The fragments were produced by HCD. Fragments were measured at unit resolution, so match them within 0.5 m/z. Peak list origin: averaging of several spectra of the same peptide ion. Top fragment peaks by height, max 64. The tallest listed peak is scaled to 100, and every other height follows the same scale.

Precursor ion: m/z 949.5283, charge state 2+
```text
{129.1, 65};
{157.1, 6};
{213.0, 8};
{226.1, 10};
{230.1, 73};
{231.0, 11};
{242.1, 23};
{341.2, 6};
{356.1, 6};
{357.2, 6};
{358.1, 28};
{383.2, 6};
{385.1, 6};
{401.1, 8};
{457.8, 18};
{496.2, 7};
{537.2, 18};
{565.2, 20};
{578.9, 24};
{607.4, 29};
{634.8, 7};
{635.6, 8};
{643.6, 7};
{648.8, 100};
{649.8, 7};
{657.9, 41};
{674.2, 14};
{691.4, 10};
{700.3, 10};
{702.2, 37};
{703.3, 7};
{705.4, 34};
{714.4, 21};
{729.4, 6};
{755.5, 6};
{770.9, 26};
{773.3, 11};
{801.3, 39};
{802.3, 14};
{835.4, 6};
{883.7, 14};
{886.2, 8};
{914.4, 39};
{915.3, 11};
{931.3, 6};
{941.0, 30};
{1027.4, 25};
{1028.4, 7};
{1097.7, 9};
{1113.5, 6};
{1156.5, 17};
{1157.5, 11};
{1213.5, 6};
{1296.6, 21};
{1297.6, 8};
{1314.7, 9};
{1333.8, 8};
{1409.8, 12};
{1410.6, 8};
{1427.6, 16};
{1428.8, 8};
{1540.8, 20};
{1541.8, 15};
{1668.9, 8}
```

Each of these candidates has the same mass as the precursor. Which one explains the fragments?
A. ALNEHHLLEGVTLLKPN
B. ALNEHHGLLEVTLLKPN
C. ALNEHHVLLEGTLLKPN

C; ALNEHHVLLEGTLLKPN.

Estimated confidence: very high
Assignments: 157.1 [a2], 213.0 [y2-NH3], 230.1 [y2], 341.2 [y3-NH3], 358.1 [y3], 457.8 [b8(2+)], 537.2 [a5], 565.2 [b5], 578.9 [b10(2+)], 607.4 [b11(2+)], 648.8 [b12-H2O(2+)], 657.9 [b12(2+)], 674.2 [a6], 702.2 [b6], 703.3 [b6 13C], 705.4 [b13-H2O(2+)], 714.4 [b13(2+)], 770.9 [b14(2+)], 773.3 [a7], 801.3 [b7], 802.3 [b7 13C], 883.7 [b16(2+)], 914.4 [b8], 915.3 [b8 13C], 1027.4 [b9], 1028.4 [b9 13C], 1097.7 [y10], 1156.5 [b10], 1157.5 [b10 13C], 1213.5 [b11], 1296.6 [b12-H2O], 1314.7 [b12], 1333.8 [y12], 1409.8 [b13-H2O], 1427.6 [b13], 1428.8 [b13 13C], 1540.8 [b14], 1541.8 [b14 13C], 1668.9 [b15]